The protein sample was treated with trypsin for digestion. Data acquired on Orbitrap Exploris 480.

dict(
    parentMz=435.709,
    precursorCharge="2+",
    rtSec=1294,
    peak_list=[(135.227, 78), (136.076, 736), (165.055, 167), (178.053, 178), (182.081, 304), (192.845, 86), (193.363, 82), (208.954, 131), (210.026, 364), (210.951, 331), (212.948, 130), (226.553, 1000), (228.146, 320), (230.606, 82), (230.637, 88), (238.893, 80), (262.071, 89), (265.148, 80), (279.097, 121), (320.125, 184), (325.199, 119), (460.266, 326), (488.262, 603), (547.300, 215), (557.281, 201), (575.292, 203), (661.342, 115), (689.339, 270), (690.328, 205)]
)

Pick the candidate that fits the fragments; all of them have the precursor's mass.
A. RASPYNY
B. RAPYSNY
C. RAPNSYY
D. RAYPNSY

B. Looking at matched b and y ions, we get 4 for A, 6 for B, 4 for C and 4 for D.

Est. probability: 98%
Marked peaks:
- 182.08: y1
- 228.15: b2
- 325.20: b3
- 488.26: b4
- 575.29: b5
- 689.34: b6
- 279.10: y2-NH3
- 557.28: b5-H2O
- 460.27: a4
- 547.30: a5
- 661.34: a6
- 136.08: imm Y